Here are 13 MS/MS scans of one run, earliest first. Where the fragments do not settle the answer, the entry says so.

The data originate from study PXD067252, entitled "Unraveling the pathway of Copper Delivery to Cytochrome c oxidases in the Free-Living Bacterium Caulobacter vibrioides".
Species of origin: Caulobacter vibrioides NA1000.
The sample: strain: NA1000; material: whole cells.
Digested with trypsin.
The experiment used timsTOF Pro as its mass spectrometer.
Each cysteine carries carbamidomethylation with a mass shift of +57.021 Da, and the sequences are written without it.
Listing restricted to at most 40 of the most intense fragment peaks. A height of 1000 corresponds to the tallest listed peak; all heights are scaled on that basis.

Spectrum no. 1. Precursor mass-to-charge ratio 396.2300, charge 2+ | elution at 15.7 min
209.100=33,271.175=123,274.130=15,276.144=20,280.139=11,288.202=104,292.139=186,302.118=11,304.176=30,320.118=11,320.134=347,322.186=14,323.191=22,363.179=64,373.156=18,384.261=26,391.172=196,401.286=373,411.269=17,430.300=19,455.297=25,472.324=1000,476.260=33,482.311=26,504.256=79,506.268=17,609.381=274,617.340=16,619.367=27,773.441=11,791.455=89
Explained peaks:
ion	m/z
y2 +LR	288.202
y3 +I	401.286
y4 +A	472.324
y5 +H	609.381
b3 +[Glu->pyro-Glu]-EAH	320.134
b4 +A	391.172
b5 +I	504.256
b6 +L	617.340
y2-NH3	271.175
y3-NH3	384.261
y4-NH3	455.297
a3	292.139
a4	363.179
a5	476.260
precursor	791.455
int(AHA)	280.139
int(HAI)	322.186
Shortlist:
#1 [Glu->pyro-Glu]-EAHAILR - favoured

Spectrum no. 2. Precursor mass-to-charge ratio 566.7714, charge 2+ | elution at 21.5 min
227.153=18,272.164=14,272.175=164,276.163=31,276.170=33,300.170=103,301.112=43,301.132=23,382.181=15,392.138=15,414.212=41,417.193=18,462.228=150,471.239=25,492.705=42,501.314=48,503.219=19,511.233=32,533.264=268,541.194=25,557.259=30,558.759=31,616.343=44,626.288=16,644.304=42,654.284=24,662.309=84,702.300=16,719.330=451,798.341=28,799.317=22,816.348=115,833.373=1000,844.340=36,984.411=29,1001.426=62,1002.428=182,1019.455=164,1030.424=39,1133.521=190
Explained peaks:
ion	m/z
y2 +TR	276.170
y4 +GE	462.228
y5 +A	533.264
y6 +E	662.309
y7 +G	719.330
y8 +N	833.373
y8^2	417.193
y9 +W	1019.455
b2 +LW	300.170
b3 +N	414.212
b4 +G	471.239
y6-H2O	644.304
y7-NH3	702.300
y8-NH3	816.348
y9-NH3	1002.428
b6-NH3	654.284
a2	272.175
int(NGE)	301.112
Shortlist:
#1 LWNGEAGETR - secure
Error: -2.3 ppm
Protein match: Large ribosomal subunit assembly factor BipA (bipA, A0A0H3C6J8)
Peptide ends: one end was not made by the enzyme

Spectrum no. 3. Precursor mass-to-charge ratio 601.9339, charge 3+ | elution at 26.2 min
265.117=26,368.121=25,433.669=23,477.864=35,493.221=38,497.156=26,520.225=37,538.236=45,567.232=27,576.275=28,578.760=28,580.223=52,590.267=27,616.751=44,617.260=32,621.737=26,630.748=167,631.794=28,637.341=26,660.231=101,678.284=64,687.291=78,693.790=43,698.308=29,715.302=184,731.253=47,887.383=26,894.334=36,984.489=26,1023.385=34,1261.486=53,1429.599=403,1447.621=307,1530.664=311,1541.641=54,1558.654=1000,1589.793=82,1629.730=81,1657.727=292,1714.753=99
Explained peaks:
ion	m/z
b5	660.231
b6 +A	731.253
b7 +Y	894.334
b10^2 +GAH	580.223
b11^2 +T	630.748
b12^2 +L	687.291
b14 +GQ	1558.654
b15 +V	1657.727
b16 +G	1714.753
b11-H2O^2	621.737
b12-H2O^2	678.284
b14-NH3	1541.641
a2	265.117
a14	1530.664
a15	1629.730
int(DHD)	368.121
Shortlist:
#1 YEDHDAYGAHTLGQVGA - secure
Error: -3.4 ppm
Protein match: Vitamin B12 receptor (CCNA_01826, A0A0H3C7I0)
Peptide ends: one end was not made by the enzyme

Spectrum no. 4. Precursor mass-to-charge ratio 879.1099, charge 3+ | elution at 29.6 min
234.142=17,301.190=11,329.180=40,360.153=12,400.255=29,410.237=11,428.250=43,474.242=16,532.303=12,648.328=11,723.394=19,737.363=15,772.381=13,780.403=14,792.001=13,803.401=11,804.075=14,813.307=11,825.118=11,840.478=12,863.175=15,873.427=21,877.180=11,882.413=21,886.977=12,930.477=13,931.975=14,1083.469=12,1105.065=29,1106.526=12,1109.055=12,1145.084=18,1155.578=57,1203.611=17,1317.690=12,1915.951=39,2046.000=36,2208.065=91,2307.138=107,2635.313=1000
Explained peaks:
ion	m/z
y2 +SK	234.142
y5 +IQG	532.303
y14^2	780.403
y18	1915.951
y20 +YE	2208.065
y21 +V	2307.138
y22^2 +V	1203.611
b4	329.180
b5 +V	428.250
b18^2	930.477
b21^2 +EDI	1109.055
y21-H2O^2	1145.084
b5-H2O	410.237
a5	400.255
precursor-NH3^3	873.427
precursor	2635.313
Shortlist:
#1 TGAVVYEGAIDDKPTN[Deamidated]KVEDIQGSK - favoured

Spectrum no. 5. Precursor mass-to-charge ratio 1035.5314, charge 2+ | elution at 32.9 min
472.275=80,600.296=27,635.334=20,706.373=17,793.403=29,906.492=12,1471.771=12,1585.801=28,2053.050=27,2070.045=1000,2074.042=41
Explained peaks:
ion	m/z
y4	472.275
y5 +Y	635.334
y6 +A	706.373
y7 +S	793.403
y8 +I	906.492
y14	1585.801
b7	600.296
precursor	2070.045
Shortlist:
#1 GSVVAAN[Deamidated]GQLHEISAYPVEK - probable
Error: +2.6 ppm
Protein match: Fructokinase (CCNA_03849, A0A0H3CE85)

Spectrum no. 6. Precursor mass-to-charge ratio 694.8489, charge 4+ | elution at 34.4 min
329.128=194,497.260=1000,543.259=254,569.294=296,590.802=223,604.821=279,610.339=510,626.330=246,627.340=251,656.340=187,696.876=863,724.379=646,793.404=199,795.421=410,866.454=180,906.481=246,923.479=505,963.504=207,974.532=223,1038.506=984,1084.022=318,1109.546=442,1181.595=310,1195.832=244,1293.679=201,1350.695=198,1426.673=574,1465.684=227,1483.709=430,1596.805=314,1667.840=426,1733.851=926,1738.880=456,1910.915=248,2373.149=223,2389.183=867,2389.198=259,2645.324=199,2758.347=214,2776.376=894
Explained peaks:
ion	m/z
y4	497.260
y5 +L	610.339
y6 +N	724.379
y7 +A	795.421
y8 +A	866.454
y9 +G	923.479
y10 +N[Deamidated]	1038.506
y11 +A	1109.546
y14 +PGY	1426.673
y15 +G	1483.709
y16 +L	1596.805
y17 +H	1733.851
y23	2389.183
y26 +AGK	2645.324
b11^2	590.802
b12 +L	1293.679
b13 +G	1350.695
b16 +PGY	1667.840
b17 +A	1738.880
b19 +N[Deamidated]G	1910.915
b22^2 +AAN	1084.022
precursor	2776.376
int(PAC)	329.128
int(PACTL)	543.259
int(PACTLL)	656.340
Shortlist:
#1 MAGKPACTLLHLGPGYAN[Deamidated]GAANLHNAR - secure
Error: -1.2 ppm
Protein match: Acetolactate synthase (CCNA_00397, A0A0H3C5S6)

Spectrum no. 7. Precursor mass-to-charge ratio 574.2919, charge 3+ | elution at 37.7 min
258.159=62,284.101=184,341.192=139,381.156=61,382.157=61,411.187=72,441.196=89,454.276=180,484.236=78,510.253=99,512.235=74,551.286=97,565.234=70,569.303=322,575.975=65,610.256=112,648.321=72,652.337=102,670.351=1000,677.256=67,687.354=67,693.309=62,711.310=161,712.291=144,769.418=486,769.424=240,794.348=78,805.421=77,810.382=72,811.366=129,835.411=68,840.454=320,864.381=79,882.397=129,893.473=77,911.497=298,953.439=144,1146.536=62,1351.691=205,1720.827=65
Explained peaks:
ion	m/z
y3 +HGK	341.192
y4 +L	454.276
y5 +D	569.303
y6 +T	670.351
y7 +V	769.418
y8 +A	840.454
y9 +A	911.497
b5	610.256
b6 +T	711.310
b7 +V	810.382
y6-H2O	652.337
y9-H2O	893.473
b2-NH3	284.101
b3-NH3	381.156
b8-NH3	864.381
int(PT[Dehydrated]ET)	411.187
int(PT[Dehydrated]ETV)	510.253
Shortlist:
#1 WNPT[Dehydrated]ETVAAVTDLHGK - outside chance
#2 WNPTET[Dehydrated]VAAVTDLHGK - outside chance
#3 WNPTE[Dehydrated]TVAAVTDLHGK - outside chance
The fragments leave the site open.
Protein match: TonB-dependent receptor (CCNA_00028, A0A0H3C5S7)

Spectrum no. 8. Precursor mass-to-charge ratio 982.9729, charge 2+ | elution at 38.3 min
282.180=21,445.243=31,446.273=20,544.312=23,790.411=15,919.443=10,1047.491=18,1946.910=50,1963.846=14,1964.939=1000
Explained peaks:
ion	m/z
y4	446.273
y8	790.411
y9 +E	919.443
b3 +PAL	282.180
b4 +Y	445.243
b5 +V	544.312
precursor	1964.939
Shortlist:
#1 PALYVCNVEEASADKGNK - probable
Error: +0.2 ppm
Protein match: Ribosome-binding ATPase YchF (ychF, A0A0H3C709)
Peptide ends: one end was not made by the enzyme

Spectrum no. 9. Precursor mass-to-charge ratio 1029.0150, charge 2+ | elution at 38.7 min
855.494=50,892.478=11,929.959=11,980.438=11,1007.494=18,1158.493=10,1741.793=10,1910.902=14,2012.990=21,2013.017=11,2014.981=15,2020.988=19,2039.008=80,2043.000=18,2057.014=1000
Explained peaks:
ion	m/z
y8	892.478
y17^2	929.959
b9	980.438
b18	1910.902
precursor	2057.014
Shortlist:
#1 PTTVFTSMDGKPTTLADFK - uncertain

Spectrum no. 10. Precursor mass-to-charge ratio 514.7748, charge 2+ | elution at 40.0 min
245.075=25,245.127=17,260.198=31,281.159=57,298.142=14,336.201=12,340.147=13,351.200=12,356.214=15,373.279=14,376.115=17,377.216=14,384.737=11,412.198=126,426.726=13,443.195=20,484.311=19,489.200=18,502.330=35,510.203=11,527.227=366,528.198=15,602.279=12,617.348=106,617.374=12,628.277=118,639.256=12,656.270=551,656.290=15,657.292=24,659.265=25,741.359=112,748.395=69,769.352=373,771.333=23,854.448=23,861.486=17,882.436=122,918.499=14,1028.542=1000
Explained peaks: no ion series assigned
Shortlist: unassigned

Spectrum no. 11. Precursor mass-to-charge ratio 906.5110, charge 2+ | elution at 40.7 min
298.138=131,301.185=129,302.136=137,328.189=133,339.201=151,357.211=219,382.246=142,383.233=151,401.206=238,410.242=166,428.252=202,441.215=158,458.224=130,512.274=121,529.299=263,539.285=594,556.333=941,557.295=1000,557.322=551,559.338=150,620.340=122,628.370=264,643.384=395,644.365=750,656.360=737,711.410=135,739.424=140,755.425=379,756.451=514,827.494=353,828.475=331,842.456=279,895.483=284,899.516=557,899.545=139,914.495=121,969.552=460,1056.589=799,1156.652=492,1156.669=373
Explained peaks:
ion	m/z
y5	557.322
y6 +S	644.365
y8 +AL	828.475
y9 +A	899.516
y11^2 +SA	529.299
y12 +V	1156.652
y13^2 +V	628.370
b4	357.211
b5 +A	428.252
b6 +E	557.295
b7 +V	656.360
b8 +V	755.425
b9 +S	842.456
y7-H2O	739.424
b4-H2O	339.201
b5-H2O	410.242
b6-H2O	539.285
b10-H2O	895.483
int(PAQ[Deamidated])	298.138
int(TAE)	302.136
Shortlist:
#1 GVVTAEVVSAAALSPAQ[Deamidated]LK - outside chance
#2 GVVTAEVVSAAALSPAQLK isolated at M+1 - outside chance
A deamidated peptide is hard to tell from a heavier isotope of the unmodified one.

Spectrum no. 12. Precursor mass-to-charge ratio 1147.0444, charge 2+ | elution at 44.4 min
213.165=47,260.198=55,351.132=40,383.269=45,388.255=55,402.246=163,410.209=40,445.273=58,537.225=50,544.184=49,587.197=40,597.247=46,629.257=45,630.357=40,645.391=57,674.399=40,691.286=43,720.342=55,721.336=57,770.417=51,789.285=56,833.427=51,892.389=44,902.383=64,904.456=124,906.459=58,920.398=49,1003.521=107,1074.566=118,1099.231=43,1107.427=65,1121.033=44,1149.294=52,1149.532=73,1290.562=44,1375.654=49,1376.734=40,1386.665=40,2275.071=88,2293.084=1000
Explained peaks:
ion	m/z
y2 +IK	260.198
y3 +Q	388.255
y4 +G	445.273
y6 +N[Deamidated]C	720.342
y7 +L	833.427
y8 +A	904.456
y9 +V	1003.521
y10 +A	1074.566
b9	920.398
b13	1290.562
b8-H2O	789.285
b9-H2O	902.383
a9	892.389
precursor	2293.084
Shortlist:
#1 SGETEDSTIADLAVALN[Deamidated]CGQIK - probable
Error: -2.1 ppm
Protein match: Enolase (eno, B8GW68)

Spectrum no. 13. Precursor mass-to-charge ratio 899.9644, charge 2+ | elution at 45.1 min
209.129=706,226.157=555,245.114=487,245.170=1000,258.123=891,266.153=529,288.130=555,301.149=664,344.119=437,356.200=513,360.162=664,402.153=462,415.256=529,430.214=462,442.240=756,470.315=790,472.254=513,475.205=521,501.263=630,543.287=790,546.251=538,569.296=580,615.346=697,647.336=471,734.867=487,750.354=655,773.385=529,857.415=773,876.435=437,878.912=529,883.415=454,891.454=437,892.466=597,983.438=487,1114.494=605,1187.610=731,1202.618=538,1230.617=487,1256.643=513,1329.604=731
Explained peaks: no ion series assigned
Shortlist: not identified